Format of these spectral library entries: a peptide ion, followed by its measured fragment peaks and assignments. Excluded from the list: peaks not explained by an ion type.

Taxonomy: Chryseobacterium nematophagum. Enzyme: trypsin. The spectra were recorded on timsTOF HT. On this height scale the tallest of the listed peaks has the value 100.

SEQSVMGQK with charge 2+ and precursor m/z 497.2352
906.433 | 3.2 y8
889.414 | 1.7 y8-NH3
888.422 | 6.5 y8-H2O
777.393 | 100.0 y7
760.367 | 57.5 y7-NH3
759.384 | 21.8 y7-H2O
649.334 | 72.9 y6
632.301 | 2.5 y6-NH3
631.328 | 2.5 y6-H2O
562.303 | 25.3 y5
513.232 | 4.7 b5-H2O
463.234 | 44.7 y4
446.210 | 4.1 y4-NH3
432.173 | 3.9 b4
414.161 | 5.3 b4-H2O
375.171 | 1.3 int(SVMG)
345.141 | 3.6 b3
332.192 | 19.8 y3
327.128 | 3.2 b3-H2O
317.129 | 3.9 int(MGQ)
315.167 | 6.7 y3-NH3
275.169 | 2.9 y2
ID confidence: 99%

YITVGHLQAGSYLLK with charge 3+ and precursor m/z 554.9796
1481.847 | 14.4 y14-H2O
1368.762 | 36.5 y13-H2O
1285.720 | 36.5 y12
1186.661 | 100.0 y11
1169.640 | 9.1 y11-NH3
1129.640 | 46.8 y10
1127.587 | 37.6 b11
1109.578 | 22.0 b11-H2O
992.578 | 45.7 y9
879.489 | 44.1 y8
862.460 | 20.6 y8-NH3
861.480 | 7.4 y8-H2O
750.432 | 58.8 y14^2
694.392 | 61.4 y13^2 iso1
693.892 | 49.3 y13^2
684.884 | 19.1 y13-H2O^2
680.398 | 22.2 y6
436.230 | 14.1 int(GHLQ)
395.202 | 12.1 int(TVGH)
373.284 | 9.5 y3
308.172 | 9.1 int(GHL)
249.158 | 16.1 a2
ID confidence: 99%

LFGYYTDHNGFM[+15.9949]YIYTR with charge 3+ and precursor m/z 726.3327
2046.890 | 3.6 y16-NH3
1999.899 | 6.4 y16-CH4SO
1916.830 | 100.0 y15
1898.821 | 9.6 y15-H2O
1859.808 | 15.9 y14
1696.742 | 32.4 y13
1678.714 | 2.8 y13-H2O
1533.675 | 14.6 y12
1462.614 | 3.8 b12
1317.597 | 7.6 y10
1180.538 | 2.3 y9
1066.509 | 2.2 y8
1032.456 | 11.0 y16^2
862.410 | 3.5 y6
848.882 | 12.9 y13^2
798.414 | 3.0 y6-CH4SO
767.358 | 2.1 y12^2
720.328 | 3.1 p-H2O^3
715.374 | 2.6 y5
688.633 | 2.5 y16^3
552.313 | 2.7 y4
439.232 | 6.7 y3
318.181 | 4.8 b3
276.166 | 2.2 y2
233.163 | 2.2 a2
ID confidence: 99%